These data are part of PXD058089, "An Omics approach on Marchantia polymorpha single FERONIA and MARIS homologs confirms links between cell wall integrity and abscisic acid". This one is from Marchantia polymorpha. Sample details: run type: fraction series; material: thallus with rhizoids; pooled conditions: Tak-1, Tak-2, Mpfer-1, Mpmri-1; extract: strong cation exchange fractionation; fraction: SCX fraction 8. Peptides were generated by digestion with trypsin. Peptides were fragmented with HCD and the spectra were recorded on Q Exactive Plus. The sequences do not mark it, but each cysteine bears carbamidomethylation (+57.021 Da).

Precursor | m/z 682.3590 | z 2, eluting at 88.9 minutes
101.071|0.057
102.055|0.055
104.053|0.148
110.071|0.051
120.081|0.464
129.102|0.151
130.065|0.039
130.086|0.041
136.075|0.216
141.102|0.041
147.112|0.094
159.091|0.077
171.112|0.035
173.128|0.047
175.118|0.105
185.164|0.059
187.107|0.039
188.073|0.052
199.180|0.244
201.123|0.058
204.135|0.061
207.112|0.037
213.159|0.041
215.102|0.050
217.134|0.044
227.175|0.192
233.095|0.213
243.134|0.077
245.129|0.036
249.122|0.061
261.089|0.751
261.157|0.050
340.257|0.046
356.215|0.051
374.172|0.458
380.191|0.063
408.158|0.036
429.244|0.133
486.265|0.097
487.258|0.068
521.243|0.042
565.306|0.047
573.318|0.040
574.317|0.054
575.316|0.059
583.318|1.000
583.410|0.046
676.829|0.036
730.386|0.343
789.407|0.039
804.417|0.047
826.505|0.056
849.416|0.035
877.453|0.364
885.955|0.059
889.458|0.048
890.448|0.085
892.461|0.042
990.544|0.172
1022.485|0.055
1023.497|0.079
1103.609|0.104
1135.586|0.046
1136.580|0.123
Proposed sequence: MELLFFPGPQGK (confidence 0.99)
Theoretical neutral mass: 1362.7006 Da
Bonds covered: 9 of 11
Precursor neutral mass: 1362.703 Da
Stretches of unproven order: M1-E2, P9-Q10
Annotation:
583.318	y6
261.089	b2
120.081	F immonium
374.172	b3
877.453	y8
730.386	y7
199.180	int(LL-CO)
233.095	a2
227.175	int(LL)
990.544	y9
129.102	y1-H2O
104.053	M immonium
429.244	y4
486.265	y5
147.112	y1
243.134	int(EL)
487.258	b4
380.191	int(PGPQ)
204.135	y2
101.071	Q immonium
102.055	E immonium
356.215	int(ELL)
261.157	int(LF)
217.134	int(FP-CO)
130.086	y1-NH3
187.107	y2-NH3
245.129	int(FP)